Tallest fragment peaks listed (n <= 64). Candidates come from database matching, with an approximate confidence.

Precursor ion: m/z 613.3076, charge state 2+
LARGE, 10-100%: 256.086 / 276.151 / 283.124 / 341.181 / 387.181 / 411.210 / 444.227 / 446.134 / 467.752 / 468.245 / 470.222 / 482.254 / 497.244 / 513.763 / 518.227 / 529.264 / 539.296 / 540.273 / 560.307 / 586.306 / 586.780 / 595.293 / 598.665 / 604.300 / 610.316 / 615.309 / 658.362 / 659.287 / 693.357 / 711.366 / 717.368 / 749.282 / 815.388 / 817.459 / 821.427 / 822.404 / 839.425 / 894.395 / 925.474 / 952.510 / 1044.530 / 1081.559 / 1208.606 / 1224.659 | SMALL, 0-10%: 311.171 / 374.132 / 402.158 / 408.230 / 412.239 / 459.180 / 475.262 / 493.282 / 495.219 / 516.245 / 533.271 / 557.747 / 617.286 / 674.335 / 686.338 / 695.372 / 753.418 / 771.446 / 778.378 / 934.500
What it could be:
- GSELQTQAKTY, probability 99%
Modifications: none; Precursor mass error: +1.6 ppm; Explained intensity: 52%; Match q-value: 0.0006; Peptide ends: one end was not made by the enzyme
Assignments: 711.37 y6; 839.43 y7; 411.21 y7-H2O++; 610.32 y5; 1044.53 b10; 822.40 y7-NH3; 952.51 y8; 482.25 y4; 693.36 y6-H2O; 815.39 b8; 468.25 y8-NH3++; 497.24 b5-H2O; 387.18 b4; 604.30 parent-H2O++; 821.43 y7-H2O; 283.12 y2; 513.76 b10-H2O++; 1081.56 y9; 925.47 b9-H2O; 467.75 y8-H2O++; 934.50 y8-H2O

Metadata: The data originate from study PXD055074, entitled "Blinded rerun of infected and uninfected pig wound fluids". The sample under study is from Sus scrofa domesticus. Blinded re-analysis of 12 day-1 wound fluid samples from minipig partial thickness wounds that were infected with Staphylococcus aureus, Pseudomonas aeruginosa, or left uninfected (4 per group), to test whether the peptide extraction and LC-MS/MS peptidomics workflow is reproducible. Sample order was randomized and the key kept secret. The sample: material: wound fluid from dressing; time: 24 hours post infection (day 1); extract: endogenous peptides (30 kDa filtrate). Proteins were proteolysed with trypsin. The instrument in this experiment was timsTOF HT.